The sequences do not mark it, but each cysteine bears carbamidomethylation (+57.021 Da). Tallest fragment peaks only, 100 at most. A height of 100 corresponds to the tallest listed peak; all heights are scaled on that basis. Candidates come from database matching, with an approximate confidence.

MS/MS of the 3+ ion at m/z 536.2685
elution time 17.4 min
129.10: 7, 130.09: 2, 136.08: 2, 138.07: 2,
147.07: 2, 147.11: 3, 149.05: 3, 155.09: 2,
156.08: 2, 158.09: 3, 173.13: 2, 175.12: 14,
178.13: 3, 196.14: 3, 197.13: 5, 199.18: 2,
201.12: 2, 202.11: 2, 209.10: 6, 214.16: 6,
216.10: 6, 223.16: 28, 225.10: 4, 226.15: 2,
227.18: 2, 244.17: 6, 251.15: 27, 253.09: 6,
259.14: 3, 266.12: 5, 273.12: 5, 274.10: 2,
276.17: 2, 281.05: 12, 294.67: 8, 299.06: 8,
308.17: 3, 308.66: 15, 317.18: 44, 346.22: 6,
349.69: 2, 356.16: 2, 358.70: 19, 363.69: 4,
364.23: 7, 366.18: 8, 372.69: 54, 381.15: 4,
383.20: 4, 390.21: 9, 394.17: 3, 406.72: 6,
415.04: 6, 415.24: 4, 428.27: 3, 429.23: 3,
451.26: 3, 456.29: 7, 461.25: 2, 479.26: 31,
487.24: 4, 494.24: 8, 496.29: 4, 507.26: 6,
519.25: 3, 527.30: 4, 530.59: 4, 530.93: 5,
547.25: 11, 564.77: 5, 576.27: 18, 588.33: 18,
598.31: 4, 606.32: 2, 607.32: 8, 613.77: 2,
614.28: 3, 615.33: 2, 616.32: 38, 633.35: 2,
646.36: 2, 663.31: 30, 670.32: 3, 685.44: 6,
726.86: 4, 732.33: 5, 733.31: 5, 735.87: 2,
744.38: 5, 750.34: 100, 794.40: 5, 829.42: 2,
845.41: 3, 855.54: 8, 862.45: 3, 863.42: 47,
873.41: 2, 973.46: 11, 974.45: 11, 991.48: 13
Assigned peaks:
ion	m/z
y_1-17	158.09
IS-28 internal	173.13
y_1	175.12
LI-28 internal	199.18
IS internal	201.12
NT internal	216.10
a_2	223.16
DH-28 internal	225.10
LI internal	227.18
b_2	251.15
DH internal	253.09
y_2-17	259.14
HQ internal	266.12
SGE internal	274.10
y_2	276.17
b_5(2+)	308.66
b_3-18	346.22
b_6-18(2+)	363.69
b_3	364.23
IDH internal	366.18
b_6(2+)	372.69
DHQ internal	381.15
y_3	390.21
b_7(2+)	429.23
a_4	451.26
b_4-18	461.25
b_4	479.26
y_9-18(2+)	487.24
IDHQ internal	494.24
b_9-18(2+)	507.26
y_4	519.25
p-17(3+)	530.59
p-17(3+)+i	530.93
y_10(2+)	564.77
y_5	576.27
a_5	588.33
b_5-18	598.31
y_11-17(2+)	613.77
y_11-17(2+)+i	614.28
b_5	616.32
y_6	663.31
y_12-17(2+)	670.32
y_13-17(2+)	726.86
y_7-18	732.33
y_7-17	733.31
b_6	744.38
y_7	750.34
y_8-18	845.41
y_8	863.42
y_9-17	974.45
y_9	991.48
Candidate: HLIDHQISSGENTR (prob. 99%)
Modified residues: none
Molecular formula: C66H107N23O24
Calculated mass: 1605.7859 Da
Intensity explained: 69%
Bonds covered: 12 of 13
From protein: SR-related and CTD-associated factor 8 (SCAF8, Q9UPN6)
Neutral mass: 1605.784 Da
Order not shown by the fragments: H1-L2

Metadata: The sample analysed here came from Homo sapiens. The sample: clinical group: histologically normal; time: adult; material: CD4+ T cells; extract: basic reversed-phase peptide fractionation; method: basic reversed-phase fractionation, LTQ Orbitrap Elite; fraction: 16. Which fragmentation method? HCD.